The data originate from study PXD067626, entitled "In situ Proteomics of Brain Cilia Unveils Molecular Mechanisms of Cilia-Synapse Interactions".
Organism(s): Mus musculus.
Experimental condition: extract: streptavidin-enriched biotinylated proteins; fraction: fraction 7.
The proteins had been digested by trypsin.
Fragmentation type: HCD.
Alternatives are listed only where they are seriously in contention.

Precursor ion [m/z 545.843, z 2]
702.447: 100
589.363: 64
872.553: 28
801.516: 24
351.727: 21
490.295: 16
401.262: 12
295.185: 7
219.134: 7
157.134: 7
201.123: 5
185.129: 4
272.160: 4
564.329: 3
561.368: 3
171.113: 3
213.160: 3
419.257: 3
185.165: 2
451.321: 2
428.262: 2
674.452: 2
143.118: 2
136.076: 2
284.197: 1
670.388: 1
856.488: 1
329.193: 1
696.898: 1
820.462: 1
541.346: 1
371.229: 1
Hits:
- [+304.2071]-NAVIVALS: firm
Molecular formula: C43[13C]7H88N10[15N]2O14
Explained intensity: 84%
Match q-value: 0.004
Neutral mass: 1089.671 Da
Specificity: one end was not made by the enzyme
Residues whose order the peaks leave open: L7-S8
Annotated peaks:
143.118	internal-AV-28
157.134	internal-AL-28
171.113	internal-AV
185.129	internal-AL
185.165	internal-VI-28
201.123	y2-18
213.160	internal-VI
219.134	y2
272.160	y3-18
284.197	internal-AVI
371.229	y4-18
419.257	b1
490.295	b2
561.368	a3
589.363	b3
674.452	a4
702.447	b4
801.516	b5
872.553	b6